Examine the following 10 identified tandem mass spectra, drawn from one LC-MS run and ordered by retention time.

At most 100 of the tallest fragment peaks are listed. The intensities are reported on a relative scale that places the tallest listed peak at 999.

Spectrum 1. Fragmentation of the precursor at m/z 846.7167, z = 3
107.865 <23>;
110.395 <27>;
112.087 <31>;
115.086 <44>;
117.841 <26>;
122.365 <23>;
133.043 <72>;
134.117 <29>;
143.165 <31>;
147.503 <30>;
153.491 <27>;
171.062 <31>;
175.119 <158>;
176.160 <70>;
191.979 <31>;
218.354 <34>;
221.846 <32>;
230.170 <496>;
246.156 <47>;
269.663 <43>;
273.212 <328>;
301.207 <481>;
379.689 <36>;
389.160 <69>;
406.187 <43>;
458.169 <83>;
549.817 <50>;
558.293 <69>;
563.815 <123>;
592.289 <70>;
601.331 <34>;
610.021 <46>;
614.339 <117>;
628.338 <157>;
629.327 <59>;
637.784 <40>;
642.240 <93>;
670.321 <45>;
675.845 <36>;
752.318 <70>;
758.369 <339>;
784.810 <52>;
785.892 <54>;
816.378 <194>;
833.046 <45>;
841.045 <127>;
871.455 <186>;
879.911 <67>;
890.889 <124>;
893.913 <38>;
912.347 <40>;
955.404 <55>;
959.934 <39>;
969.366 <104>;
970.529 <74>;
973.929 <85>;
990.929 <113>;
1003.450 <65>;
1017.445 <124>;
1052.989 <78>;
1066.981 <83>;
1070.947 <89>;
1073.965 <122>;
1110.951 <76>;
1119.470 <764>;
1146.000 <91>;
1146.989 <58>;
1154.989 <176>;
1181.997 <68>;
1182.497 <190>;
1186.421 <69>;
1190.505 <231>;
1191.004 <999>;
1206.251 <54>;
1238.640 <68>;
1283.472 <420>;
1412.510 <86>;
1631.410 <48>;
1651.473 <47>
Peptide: [TMT6plex]-APC[Carbamidomethyl]AELVREPGC[Carbamidomethyl]GC[Carbamidomethyl]C[Carbamidomethyl]SVC[Carbamidomethyl]AR, probability 0.99
Monoisotopic mass: 2537.1269 Da; Explained intensity: 63%; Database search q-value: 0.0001; Residues the ladder does not order: G11-C12
Labelled peaks: 112.087 -> R-NH3 immonium, 133.043 -> C(cam) immonium, 175.119 -> y1, 230.170 -> tag ion, 246.156 -> y2, 273.212 -> a1, 301.207 -> b1, 389.160 -> y3-NH3, 406.187 -> y3, 458.169 -> internal-PC[Carbamidomethyl]AE, 558.293 -> b3, 563.815 -> b8^2+, 592.289 -> y5, 601.331 -> a4, 628.338 -> b9^2+, 629.327 -> b4, 642.240 -> y11^2+, 670.321 -> internal-PC[Carbamidomethyl]AELV, 752.318 -> y6, 758.369 -> b5, 784.810 -> y13^2+, 841.045 -> precursor-NH3^3+, 871.455 -> b6, 890.889 -> y15^2+, 893.913 -> b14^2+, 912.347 -> y7, 955.404 -> y16^2+, 969.366 -> y8, 970.529 -> b7, 973.929 -> b15^2+, 990.929 -> y17^2+, 1017.445 -> b16^2+, 1066.981 -> b17^2+, 1070.947 -> y18^2+, 1110.951 -> y19-NH3^2+, 1119.470 -> y19^2+, 1146.989 -> b18^2+, 1186.421 -> y10, 1238.640 -> b9-NH3, 1283.472 -> y11, 1412.510 -> y12

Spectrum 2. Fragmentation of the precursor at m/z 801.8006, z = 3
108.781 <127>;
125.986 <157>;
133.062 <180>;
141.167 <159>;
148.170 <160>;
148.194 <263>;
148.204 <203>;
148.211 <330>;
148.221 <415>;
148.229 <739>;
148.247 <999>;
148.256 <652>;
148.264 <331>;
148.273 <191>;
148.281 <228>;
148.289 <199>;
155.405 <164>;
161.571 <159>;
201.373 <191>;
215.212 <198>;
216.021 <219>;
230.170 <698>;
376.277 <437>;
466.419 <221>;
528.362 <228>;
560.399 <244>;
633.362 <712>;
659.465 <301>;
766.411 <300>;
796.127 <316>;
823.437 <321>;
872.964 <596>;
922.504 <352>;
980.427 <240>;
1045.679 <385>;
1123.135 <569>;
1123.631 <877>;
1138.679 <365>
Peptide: [TMT6plex]-LGETYK[TMT6plex]DHENVVIAK[TMT6plex], probability 0.90
Monoisotopic mass: 2402.3778 Da; Explained intensity: 35%; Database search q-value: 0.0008; Residues the ladder does not order: L1-D7, H8-E9, I13-A14
Labelled peaks: 230.170 -> tag ion, 376.277 -> y1, 560.399 -> y3, 633.362 -> b7^2+, 659.465 -> y4, 766.411 -> b9^2+, 796.127 -> precursor-NH3^3+, 823.437 -> b10^2+, 872.964 -> b11^2+, 922.504 -> b12^2+, 1138.679 -> y8

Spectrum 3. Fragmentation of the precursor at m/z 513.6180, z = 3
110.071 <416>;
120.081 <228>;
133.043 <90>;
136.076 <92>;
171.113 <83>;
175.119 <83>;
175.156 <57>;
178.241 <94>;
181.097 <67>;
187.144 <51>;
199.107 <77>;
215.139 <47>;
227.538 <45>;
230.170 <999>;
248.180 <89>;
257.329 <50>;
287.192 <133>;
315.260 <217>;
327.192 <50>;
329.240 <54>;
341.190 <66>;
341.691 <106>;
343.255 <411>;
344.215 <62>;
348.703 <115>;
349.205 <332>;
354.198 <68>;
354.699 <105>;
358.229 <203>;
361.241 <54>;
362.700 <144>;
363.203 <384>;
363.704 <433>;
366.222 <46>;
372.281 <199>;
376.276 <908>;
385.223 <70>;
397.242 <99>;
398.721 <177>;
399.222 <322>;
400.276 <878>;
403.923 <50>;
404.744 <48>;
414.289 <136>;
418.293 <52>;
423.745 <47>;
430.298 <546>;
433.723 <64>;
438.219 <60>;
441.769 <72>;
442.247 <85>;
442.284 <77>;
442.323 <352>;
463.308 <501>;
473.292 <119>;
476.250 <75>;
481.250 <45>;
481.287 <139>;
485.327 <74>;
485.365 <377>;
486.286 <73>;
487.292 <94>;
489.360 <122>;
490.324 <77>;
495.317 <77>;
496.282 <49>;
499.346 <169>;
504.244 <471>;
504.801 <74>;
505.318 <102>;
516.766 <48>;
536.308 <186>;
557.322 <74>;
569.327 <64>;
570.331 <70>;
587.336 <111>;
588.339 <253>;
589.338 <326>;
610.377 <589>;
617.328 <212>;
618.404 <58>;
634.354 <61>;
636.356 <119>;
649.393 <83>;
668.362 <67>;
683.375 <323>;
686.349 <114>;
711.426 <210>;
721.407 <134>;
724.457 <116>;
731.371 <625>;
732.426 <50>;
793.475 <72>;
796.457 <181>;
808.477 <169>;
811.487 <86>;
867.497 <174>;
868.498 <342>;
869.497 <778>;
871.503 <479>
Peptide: [TMT6plex]-NC[Carbamidomethyl]LNPTFSK[TMT6plex], probability 0.99
Monoisotopic mass: 1537.8328 Da; Explained intensity: 30%; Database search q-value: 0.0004; Residues the ladder does not order: none
Labelled peaks: 120.081 -> F immonium, 133.043 -> C(cam) immonium, 230.170 -> tag ion, 344.215 -> b1, 376.276 -> y1, 404.744 -> y5^2+, 463.308 -> y2, 476.250 -> a2, 504.244 -> b2, 589.338 -> a3, 610.377 -> y3, 617.328 -> b3, 711.426 -> y4, 731.371 -> b4, 808.477 -> y5

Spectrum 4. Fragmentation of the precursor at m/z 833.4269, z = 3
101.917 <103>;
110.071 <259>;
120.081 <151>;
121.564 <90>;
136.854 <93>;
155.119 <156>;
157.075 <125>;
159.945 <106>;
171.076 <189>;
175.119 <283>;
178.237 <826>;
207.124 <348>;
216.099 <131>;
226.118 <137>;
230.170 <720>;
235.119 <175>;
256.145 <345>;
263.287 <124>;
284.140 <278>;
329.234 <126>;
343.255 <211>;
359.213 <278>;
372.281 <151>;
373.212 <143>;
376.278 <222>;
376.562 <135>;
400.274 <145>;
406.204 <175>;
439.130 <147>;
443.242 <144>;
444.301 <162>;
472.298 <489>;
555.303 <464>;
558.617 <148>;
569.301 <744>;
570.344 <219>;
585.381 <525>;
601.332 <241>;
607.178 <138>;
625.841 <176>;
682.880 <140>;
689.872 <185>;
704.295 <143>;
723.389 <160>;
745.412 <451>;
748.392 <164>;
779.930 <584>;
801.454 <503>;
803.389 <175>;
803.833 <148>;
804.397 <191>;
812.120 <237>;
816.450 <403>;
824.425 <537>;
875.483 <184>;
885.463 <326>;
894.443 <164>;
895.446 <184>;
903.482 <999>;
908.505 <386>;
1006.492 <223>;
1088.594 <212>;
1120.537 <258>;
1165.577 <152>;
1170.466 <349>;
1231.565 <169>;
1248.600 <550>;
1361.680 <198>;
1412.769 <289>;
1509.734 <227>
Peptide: [TMT6plex]-EIIC[Carbamidomethyl]ASPHIQNGNYAPESIR, probability 0.99
Monoisotopic mass: 2497.2586 Da; Explained intensity: 42%; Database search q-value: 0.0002; Residues the ladder does not order: P7-H8, G12-A15, P16-I19
Labelled peaks: 110.071 -> H immonium, 175.119 -> y1, 230.170 -> tag ion, 359.213 -> b1, 444.301 -> a2, 472.298 -> b2, 569.301 -> b8^2+, 585.381 -> b3, 601.332 -> y5, 625.841 -> b9^2+, 689.872 -> b10^2+, 745.412 -> b4, 816.450 -> b5, 875.483 -> a6, 885.463 -> b6-H2O, 903.482 -> b6, 1006.492 -> y9, 1120.537 -> y10, 1231.565 -> y11-NH3, 1248.600 -> y11, 1361.680 -> y12

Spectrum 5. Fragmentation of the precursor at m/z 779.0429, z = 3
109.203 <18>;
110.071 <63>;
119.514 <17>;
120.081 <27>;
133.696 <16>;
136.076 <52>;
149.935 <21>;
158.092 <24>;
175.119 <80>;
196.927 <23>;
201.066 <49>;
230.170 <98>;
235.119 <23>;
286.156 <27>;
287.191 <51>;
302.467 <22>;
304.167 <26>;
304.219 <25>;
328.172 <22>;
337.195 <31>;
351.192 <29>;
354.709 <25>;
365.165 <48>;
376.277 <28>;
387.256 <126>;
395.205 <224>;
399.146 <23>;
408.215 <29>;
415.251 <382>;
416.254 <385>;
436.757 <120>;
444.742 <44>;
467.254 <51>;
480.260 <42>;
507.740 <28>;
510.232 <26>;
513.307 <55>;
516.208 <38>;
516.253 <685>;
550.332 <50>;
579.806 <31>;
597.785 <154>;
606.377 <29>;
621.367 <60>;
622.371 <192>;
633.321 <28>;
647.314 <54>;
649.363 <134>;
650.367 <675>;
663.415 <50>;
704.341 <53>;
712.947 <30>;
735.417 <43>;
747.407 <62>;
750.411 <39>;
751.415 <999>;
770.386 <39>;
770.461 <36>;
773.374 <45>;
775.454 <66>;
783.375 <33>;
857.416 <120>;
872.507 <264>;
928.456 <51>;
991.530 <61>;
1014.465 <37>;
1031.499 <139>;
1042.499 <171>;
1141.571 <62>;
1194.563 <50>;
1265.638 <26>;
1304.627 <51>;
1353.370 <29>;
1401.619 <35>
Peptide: [TMT6plex]-RGEENTDYVNASFIDGYR, probability 0.99
Monoisotopic mass: 2334.1079 Da; Explained intensity: 33%; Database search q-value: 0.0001; Residues the ladder does not order: R1-E4, T6-D7, F13-I14, G16-Y17
Labelled peaks: 120.081 -> F immonium, 136.076 -> Y immonium, 158.092 -> y1-NH3, 175.119 -> y1, 230.170 -> tag ion, 351.192 -> b4^2+, 395.205 -> y3, 408.215 -> b5^2+, 507.740 -> b7-NH3^2+, 510.232 -> y4, 516.253 -> b7^2+, 597.785 -> b8^2+, 647.314 -> b9^2+, 704.341 -> b10^2+, 770.386 -> y6, 773.374 -> precursor-NH3^3+, 783.375 -> b12^2+, 857.416 -> y7, 928.456 -> y8, 1014.465 -> b7-NH3, 1031.499 -> b7, 1042.499 -> y9, 1141.571 -> y10, 1194.563 -> b8, 1304.627 -> y11

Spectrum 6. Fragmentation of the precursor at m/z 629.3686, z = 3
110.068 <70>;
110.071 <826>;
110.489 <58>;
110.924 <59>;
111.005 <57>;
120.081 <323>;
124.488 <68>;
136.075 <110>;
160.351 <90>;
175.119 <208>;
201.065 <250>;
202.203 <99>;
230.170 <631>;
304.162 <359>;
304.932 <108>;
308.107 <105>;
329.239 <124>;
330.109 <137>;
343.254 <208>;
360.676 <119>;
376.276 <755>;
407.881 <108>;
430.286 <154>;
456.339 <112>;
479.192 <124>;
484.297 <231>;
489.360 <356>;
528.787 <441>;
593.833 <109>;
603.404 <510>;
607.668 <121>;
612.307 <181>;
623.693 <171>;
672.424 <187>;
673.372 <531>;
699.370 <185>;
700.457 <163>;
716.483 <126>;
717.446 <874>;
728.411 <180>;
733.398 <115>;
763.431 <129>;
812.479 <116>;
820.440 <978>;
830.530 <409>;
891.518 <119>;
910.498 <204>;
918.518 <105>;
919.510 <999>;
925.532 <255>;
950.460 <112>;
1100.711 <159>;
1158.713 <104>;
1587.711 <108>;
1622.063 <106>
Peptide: [TMT6plex]-VTNEFVHINNLK[TMT6plex], probability 0.99
Monoisotopic mass: 1885.0827 Da; Explained intensity: 63%; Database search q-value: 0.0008; Residues the ladder does not order: N3-E4
Labelled peaks: 110.071 -> H immonium, 120.081 -> F immonium, 230.170 -> tag ion, 329.239 -> b1, 376.276 -> y1, 430.286 -> b2, 484.297 -> y6^2+, 489.360 -> y2, 528.787 -> b7^2+, 603.404 -> y3, 623.693 -> precursor-NH3^3+, 673.372 -> b4, 699.370 -> b10^2+, 717.446 -> y4, 820.440 -> b5, 830.530 -> y5, 891.518 -> a6, 919.510 -> b6

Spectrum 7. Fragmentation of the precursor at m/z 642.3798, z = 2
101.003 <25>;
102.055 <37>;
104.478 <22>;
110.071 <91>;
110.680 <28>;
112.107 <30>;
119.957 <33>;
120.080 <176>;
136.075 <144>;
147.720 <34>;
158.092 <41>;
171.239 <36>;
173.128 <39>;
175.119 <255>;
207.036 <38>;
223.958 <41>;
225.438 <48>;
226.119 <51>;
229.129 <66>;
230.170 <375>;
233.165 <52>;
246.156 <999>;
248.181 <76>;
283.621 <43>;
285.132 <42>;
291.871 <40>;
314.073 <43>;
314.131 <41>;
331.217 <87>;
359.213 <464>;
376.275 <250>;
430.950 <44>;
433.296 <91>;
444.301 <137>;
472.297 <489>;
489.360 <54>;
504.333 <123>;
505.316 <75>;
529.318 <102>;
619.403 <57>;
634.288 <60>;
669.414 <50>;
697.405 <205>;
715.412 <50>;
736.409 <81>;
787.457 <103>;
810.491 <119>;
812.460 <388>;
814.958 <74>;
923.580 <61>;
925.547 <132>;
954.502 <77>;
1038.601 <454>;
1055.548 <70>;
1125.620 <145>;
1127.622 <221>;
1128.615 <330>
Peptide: [TMT6plex]-EIPQLLDAR, probability 0.99
Monoisotopic mass: 1282.7448 Da; Explained intensity: 59%; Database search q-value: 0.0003; Residues the ladder does not order: none
Labelled peaks: 102.055 -> E immonium, 158.092 -> y1-NH3, 175.119 -> y1, 226.119 -> internal-PQ, 229.129 -> y2-NH3, 230.170 -> tag ion, 246.156 -> y2, 331.217 -> a1, 359.213 -> b1, 444.301 -> a2, 472.297 -> b2, 669.414 -> a4, 697.405 -> b4, 715.412 -> y6, 810.491 -> b5, 812.460 -> y7, 923.580 -> b6, 925.547 -> y8, 1038.601 -> b7

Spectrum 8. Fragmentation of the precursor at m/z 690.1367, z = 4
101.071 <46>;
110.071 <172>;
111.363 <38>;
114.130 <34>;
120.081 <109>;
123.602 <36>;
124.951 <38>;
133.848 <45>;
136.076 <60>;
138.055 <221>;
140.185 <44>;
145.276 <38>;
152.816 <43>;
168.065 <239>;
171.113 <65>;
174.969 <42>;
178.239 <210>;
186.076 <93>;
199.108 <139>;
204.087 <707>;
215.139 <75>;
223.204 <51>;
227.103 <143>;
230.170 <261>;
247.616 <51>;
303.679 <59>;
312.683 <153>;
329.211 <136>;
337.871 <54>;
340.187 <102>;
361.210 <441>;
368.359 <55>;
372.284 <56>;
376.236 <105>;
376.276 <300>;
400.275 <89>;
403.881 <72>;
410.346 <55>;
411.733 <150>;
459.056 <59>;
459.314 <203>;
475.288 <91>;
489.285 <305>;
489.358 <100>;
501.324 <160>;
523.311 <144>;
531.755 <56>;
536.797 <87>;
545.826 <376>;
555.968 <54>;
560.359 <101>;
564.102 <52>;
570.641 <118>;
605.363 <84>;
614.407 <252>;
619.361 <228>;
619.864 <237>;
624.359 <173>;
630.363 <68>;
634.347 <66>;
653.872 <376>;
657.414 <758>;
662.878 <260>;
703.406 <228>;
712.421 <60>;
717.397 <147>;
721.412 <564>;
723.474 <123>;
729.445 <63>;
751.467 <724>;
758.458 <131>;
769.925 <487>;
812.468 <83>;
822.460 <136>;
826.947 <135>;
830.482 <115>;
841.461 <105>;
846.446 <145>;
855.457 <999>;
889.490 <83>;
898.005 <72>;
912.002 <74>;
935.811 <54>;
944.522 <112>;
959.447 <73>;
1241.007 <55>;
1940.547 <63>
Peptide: [TMT6plex]-GITLHPELFSVDNGLLTPTM[Oxidation]K[TMT6plex], probability 0.99
Monoisotopic mass: 2756.5188 Da; Explained intensity: 71%; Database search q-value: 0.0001; Residues the ladder does not order: G1-I2, P6-E7, V11-D12
Labelled peaks: 110.071 -> H immonium, 120.081 -> F immonium, 171.113 -> internal-GL, 199.108 -> internal-TP, 215.139 -> internal-IT, 227.103 -> internal-PE, 230.170 -> tag ion, 303.679 -> y3-H2O^2+, 312.683 -> y3^2+, 329.211 -> y4-CH4SO^2+, 340.187 -> internal-PEL, 361.210 -> y4^2+, 372.284 -> a2, 376.236 -> b5^2+, 376.276 -> y1, 400.275 -> b2, 411.733 -> y5^2+, 459.314 -> y2-CH4SO, 489.285 -> b7^2+, 501.324 -> b3, 523.311 -> y2, 545.826 -> b8^2+, 560.359 -> y3-CH4SO, 614.407 -> b4, 619.361 -> b9^2+, 619.864 -> b9^2+ isotope, 624.359 -> y3, 653.872 -> b10-H2O^2+, 657.414 -> y4-CH4SO, 662.878 -> b10^2+, 703.406 -> y4-H2O, 717.397 -> y11^2+, 721.412 -> y4, 723.474 -> a5, 751.467 -> b5, 758.458 -> y5-CH4SO, 769.925 -> b12^2+, 822.460 -> y5, 826.947 -> b13^2+, 846.446 -> b14-H2O^2+, 855.457 -> b14^2+, 912.002 -> b15^2+

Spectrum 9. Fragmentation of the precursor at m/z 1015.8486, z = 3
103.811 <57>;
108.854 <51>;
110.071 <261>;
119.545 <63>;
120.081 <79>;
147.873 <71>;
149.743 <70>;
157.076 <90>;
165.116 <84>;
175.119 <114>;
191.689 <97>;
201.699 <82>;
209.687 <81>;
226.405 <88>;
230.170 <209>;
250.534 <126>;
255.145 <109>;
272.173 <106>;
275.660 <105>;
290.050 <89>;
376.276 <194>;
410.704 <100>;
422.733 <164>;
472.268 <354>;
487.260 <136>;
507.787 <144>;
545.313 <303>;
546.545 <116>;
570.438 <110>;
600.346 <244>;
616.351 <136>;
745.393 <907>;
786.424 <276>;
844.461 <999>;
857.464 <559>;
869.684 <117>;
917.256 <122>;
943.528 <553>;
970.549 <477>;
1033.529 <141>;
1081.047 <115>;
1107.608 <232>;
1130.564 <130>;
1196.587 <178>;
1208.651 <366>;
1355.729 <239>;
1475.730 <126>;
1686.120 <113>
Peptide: [TMT6plex]-SIDAEVVAC[Carbamidomethyl]SVDSQFTHLAWINTPR, probability 0.99
Monoisotopic mass: 3044.5229 Da; Explained intensity: 68%; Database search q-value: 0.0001; Residues the ladder does not order: S1-D3, A8-D12, S13-Q14, N22-T23
Labelled peaks: 110.071 -> H immonium, 120.081 -> F immonium, 175.119 -> y1, 230.170 -> tag ion, 255.145 -> y2-NH3, 272.173 -> y2, 487.260 -> y4, 545.313 -> b3, 600.346 -> y5, 616.351 -> b4, 745.393 -> b5, 786.424 -> y6, 844.461 -> b6, 857.464 -> y7, 943.528 -> b7, 970.549 -> y8, 1107.608 -> y9, 1130.564 -> b19^2+, 1208.651 -> y10, 1355.729 -> y11, 1475.730 -> b12

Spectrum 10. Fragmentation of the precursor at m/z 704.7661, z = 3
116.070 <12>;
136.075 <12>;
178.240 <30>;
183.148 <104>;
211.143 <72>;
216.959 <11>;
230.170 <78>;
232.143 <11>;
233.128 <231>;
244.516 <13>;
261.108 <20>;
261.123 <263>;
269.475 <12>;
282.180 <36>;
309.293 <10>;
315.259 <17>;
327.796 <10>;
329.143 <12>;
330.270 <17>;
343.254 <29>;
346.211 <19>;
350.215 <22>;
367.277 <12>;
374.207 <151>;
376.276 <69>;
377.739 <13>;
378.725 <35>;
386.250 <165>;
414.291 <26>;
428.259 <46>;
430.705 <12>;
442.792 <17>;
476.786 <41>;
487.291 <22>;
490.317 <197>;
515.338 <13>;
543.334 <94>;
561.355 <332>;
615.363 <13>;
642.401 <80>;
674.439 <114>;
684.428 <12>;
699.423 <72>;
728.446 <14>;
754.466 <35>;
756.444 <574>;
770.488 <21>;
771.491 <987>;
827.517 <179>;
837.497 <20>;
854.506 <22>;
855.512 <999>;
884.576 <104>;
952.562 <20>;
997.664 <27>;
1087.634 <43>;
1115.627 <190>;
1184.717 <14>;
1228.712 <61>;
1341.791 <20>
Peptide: [TMT6plex]-IAEVGGVPYLLPLANK[TMT6plex], probability 0.99
Monoisotopic mass: 2111.2760 Da; Explained intensity: 93%; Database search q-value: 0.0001; Residues the ladder does not order: none
Labelled peaks: 136.075 -> Y immonium, 183.148 -> internal-LP-CO, 211.143 -> internal-LP, 230.170 -> tag ion, 233.128 -> internal-PY-CO, 261.123 -> internal-PY, 282.180 -> internal-PLA, 315.259 -> a1, 343.254 -> b1, 374.207 -> internal-PYL, 376.276 -> y1, 377.739 -> y5-NH3^2+, 386.250 -> y5^2+, 414.291 -> b2, 442.792 -> y6^2+, 487.291 -> internal-PYLL, 490.317 -> y2, 515.338 -> a3, 543.334 -> b3, 561.355 -> y3, 642.401 -> b4, 674.439 -> y4, 699.423 -> b5, 728.446 -> a6, 754.466 -> y5-NH3, 756.444 -> b6, 771.491 -> y5, 827.517 -> a7, 837.497 -> b7-H2O, 855.512 -> b7, 884.576 -> y6, 952.562 -> b8, 997.664 -> y7, 1087.634 -> a9, 1115.627 -> b9, 1228.712 -> b10, 1341.791 -> b11

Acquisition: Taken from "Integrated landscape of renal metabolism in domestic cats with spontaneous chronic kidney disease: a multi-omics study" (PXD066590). Source organism: Felis catus. Digest: trypsin. Source instrument: Orbitrap Fusion Lumos.